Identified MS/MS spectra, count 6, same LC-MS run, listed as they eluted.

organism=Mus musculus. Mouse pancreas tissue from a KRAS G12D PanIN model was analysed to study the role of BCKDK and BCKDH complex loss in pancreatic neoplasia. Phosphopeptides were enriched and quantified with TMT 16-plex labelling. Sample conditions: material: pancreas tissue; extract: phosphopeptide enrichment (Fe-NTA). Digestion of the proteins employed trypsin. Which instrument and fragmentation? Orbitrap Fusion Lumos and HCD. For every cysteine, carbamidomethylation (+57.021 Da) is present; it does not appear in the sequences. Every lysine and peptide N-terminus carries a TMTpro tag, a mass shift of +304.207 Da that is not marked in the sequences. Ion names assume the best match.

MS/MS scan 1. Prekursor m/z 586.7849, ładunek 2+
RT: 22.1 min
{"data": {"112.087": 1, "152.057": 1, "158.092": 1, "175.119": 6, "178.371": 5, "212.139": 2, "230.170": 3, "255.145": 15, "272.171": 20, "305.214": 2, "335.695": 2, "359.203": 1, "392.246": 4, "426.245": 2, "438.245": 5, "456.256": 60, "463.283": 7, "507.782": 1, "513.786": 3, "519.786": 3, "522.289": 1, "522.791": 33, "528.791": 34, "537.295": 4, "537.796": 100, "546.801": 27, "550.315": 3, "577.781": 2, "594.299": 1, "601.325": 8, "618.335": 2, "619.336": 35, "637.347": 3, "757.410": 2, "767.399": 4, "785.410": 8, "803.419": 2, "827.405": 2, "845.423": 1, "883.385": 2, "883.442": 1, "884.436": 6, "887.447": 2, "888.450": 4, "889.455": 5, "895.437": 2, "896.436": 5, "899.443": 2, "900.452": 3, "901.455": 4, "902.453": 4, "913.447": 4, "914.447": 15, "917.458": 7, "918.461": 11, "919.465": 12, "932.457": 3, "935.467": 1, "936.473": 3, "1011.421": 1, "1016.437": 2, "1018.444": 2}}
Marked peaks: {"imm R-NH3": 112.087, "y1-NH3": 158.092, "y1": 175.119, "y2-NH3": 255.145, "y2": 272.171, "tag ion": 305.214, "y3": 359.203, "b1": 392.246, "y4-H2O": 438.245, "y4": 456.256, "b2": 463.283, "p-H3PO4^2": 537.796, "b3": 550.315, "p-H2O^2": 577.781, "b4-H3PO4": 619.336, "b6-H3PO4": 803.419, "b6-H2O": 883.385}
First choice: SASS(ph)PSPR
Probability correct: 98%
Competing matches: none close
Precursor neutral mass: 1171.555 Da
Order taken from the database: none

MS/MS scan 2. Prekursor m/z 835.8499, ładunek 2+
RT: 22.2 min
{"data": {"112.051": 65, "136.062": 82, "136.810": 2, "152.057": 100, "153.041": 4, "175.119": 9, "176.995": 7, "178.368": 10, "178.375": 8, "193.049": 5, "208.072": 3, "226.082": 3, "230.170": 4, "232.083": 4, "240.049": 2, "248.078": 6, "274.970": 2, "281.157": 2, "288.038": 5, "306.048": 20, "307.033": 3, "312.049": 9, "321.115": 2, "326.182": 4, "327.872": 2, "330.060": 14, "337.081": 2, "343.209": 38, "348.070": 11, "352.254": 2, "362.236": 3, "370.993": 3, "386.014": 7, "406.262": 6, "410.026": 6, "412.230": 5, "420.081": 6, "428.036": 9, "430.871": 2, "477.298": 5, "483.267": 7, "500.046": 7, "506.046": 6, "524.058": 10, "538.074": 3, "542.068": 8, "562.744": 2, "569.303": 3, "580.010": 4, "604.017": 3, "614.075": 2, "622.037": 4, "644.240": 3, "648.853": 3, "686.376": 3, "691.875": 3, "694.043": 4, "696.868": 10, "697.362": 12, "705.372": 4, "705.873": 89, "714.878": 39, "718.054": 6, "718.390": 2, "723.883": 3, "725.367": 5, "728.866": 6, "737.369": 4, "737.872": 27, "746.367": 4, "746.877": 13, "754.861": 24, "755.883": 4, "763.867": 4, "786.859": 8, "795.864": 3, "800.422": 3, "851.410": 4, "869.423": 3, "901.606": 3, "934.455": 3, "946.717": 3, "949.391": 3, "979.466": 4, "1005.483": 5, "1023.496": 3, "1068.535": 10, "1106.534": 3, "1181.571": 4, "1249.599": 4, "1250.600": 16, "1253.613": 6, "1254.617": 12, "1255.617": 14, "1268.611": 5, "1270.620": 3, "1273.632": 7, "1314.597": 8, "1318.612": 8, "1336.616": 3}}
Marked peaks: {"y1": 175.119, "y3-NH3": 326.182, "y3": 343.209, "b1": 406.262, "y4-H3PO4": 412.230, "b2": 477.298, "y5-H3PO4": 483.267, "y7-H3PO4": 725.367, "p-H3PO4^2": 786.859, "y9-H3PO4": 949.391}
First choice: TAM(ox)GS(ph)NQAS(ph)PAR
Probability correct: 90%
Competing matches: none close
Precursor neutral mass: 1669.685 Da
Order taken from the database: M3-S9, P10-A11

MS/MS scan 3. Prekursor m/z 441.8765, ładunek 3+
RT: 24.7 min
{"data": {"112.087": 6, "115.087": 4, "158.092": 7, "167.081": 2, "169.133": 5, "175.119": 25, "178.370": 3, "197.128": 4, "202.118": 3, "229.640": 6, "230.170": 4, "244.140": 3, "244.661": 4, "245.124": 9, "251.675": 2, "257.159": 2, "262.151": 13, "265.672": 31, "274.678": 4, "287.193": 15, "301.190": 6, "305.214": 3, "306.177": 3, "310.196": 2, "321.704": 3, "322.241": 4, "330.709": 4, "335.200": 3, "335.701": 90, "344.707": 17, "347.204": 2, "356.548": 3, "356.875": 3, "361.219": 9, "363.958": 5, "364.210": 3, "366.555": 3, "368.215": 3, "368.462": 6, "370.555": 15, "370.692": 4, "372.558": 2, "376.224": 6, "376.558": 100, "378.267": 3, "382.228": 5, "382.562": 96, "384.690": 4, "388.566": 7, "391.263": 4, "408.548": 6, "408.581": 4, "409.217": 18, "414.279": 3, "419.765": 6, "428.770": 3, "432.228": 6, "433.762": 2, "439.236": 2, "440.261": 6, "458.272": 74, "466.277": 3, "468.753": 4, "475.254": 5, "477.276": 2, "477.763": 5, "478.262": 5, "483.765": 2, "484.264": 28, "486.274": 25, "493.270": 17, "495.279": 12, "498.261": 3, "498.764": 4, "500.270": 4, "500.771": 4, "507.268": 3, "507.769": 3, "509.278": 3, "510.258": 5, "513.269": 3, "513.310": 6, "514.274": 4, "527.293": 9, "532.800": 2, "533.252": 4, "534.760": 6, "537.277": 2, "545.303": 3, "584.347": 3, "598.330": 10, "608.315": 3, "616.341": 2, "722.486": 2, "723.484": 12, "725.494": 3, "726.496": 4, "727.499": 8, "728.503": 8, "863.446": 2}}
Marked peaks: {"imm R-NH3": 112.087, "y1-NH3": 158.092, "y1": 175.119, "y4^2": 229.640, "y2-H2O": 244.140, "y2-NH3": 245.124, "y2": 262.151, "b2-H3PO4^2": 265.672, "b3-H3PO4^2": 301.190, "tag ion": 305.214, "y3": 361.219, "b4-H3PO4^2": 384.690, "p-H3PO4^3": 409.217, "y4-H2O": 440.261, "y4": 458.272, "y5-H3PO4": 527.293, "y6-H3PO4": 598.330}
First choice: S(ph)RAS(ph)PVSR
Probability correct: 99%
Competing matches: none close
Precursor neutral mass: 1322.608 Da
Order taken from the database: S1-S4

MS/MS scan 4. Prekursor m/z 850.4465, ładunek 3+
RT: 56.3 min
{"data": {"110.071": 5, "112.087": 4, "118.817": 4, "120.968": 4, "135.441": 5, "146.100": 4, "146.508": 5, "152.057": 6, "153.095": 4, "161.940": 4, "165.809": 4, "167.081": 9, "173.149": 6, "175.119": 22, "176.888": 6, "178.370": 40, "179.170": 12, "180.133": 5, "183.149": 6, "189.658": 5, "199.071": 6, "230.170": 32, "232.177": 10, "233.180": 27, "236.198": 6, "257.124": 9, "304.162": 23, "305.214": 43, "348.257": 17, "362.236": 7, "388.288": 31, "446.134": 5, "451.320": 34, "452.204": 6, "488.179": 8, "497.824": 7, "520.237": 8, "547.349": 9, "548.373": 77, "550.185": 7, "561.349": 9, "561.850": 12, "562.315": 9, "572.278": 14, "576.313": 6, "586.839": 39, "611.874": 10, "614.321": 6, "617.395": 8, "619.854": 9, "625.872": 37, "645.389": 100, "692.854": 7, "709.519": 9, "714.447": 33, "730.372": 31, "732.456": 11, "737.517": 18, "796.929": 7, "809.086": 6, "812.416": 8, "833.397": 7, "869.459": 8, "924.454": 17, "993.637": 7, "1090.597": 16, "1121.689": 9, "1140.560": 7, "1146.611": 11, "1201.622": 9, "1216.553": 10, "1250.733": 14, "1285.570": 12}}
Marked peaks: {"tag ion": 305.214, "y1": 451.320, "int. EPTC": 488.179, "y2": 548.373, "b4^2": 561.349, "b4^2 iso1": 561.850, "y3-H3PO4": 617.395, "b5^2": 625.872, "a1": 709.519, "y4-H3PO4": 714.447, "b1": 737.517, "y4": 812.416, "b9^2": 869.459, "b3": 993.637, "b4": 1121.689, "y8-H3PO4": 1201.622, "b5": 1250.733}
First choice: KQQQEPTCEPS(ph)PK
Probability correct: 99%
Competing matches: none close
Precursor neutral mass: 2548.318 Da
Order taken from the database: P6-E9, P10-S11

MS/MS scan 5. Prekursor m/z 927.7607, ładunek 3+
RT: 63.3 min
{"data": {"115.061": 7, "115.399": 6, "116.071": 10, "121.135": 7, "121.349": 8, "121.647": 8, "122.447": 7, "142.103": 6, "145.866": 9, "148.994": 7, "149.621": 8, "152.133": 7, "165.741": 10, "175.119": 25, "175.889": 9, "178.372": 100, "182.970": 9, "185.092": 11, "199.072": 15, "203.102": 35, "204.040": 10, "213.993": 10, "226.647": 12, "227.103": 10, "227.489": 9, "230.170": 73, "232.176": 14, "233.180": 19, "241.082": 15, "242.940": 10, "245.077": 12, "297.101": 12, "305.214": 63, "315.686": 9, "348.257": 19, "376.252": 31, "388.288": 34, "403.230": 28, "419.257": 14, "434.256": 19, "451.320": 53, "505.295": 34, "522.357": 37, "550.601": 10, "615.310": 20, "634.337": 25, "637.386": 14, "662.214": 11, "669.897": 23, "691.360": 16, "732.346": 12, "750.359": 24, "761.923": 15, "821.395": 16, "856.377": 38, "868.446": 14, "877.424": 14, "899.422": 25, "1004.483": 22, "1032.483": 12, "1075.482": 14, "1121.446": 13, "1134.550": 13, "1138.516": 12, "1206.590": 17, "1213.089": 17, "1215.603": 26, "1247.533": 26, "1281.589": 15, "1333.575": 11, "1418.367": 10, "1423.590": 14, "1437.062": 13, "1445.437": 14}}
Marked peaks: {"tag ion": 305.214, "a1": 348.257, "b1": 376.252, "y1": 451.320, "b2": 505.295, "y2": 522.357, "b3": 634.337, "y3": 637.386, "y7-H3PO4^2": 669.897, "b4": 691.360, "b6": 877.424, "b8-H3PO4": 1075.482, "b10-H3PO4": 1247.533}
First choice: AEEGGES(ph)EGDAS(ph)EKDAK
Probability correct: 99%
Competing matches: none close
Precursor neutral mass: 2780.260 Da
Order taken from the database: G5-E6, S7-K14

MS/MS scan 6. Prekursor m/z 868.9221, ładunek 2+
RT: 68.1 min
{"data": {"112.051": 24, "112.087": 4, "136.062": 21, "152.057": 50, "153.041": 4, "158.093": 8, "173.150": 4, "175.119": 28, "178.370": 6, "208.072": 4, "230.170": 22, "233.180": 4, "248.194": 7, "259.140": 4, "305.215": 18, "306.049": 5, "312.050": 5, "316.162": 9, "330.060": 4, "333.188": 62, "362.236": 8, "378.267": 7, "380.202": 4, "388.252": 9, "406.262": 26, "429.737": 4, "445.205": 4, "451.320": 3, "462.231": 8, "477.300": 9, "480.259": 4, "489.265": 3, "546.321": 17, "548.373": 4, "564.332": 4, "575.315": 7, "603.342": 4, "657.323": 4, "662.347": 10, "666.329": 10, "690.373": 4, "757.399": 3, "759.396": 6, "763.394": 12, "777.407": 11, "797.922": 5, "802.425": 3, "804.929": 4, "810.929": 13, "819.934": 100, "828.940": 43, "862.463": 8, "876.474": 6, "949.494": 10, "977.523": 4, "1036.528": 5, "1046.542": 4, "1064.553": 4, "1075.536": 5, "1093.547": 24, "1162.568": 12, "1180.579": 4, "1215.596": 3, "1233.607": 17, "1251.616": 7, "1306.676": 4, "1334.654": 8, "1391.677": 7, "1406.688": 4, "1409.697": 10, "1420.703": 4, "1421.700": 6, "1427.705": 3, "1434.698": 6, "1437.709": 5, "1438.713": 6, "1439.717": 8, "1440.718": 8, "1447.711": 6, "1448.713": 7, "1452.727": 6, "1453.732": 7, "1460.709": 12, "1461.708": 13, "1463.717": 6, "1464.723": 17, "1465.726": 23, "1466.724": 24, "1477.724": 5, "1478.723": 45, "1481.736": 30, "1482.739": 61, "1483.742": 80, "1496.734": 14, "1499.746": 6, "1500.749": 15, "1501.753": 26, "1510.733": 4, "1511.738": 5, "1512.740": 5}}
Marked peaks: {"imm R-NH3": 112.087, "y1-NH3": 158.093, "y1": 175.119, "y2-NH3": 259.140, "tag ion": 305.215, "y3-NH3": 316.162, "y3": 333.188, "a1": 378.267, "b1": 406.262, "y4-NH3": 445.205, "y4": 462.231, "b2": 477.300, "b3-H3PO4": 546.321, "y5": 575.315, "b4-H3PO4": 603.342, "y6": 662.347, "b5-H3PO4": 690.373, "y7": 763.394, "b6-H3PO4": 777.407, "p-H3PO4^2": 819.934, "y8": 862.463, "b7-H3PO4": 876.474, "y9": 949.494, "b8-H3PO4": 977.523, "y10": 1036.528, "b9-H3PO4": 1064.553, "y11-H2O": 1075.536, "y11": 1093.547, "y12-H3PO4": 1162.568, "y13-H3PO4": 1233.607, "b11-H3PO4": 1306.676}
First choice: TAS(ph)GSSVTSLEGTR
Probability correct: 98%
Competing matches: none close
Precursor neutral mass: 1735.830 Da
Order taken from the database: G12-T13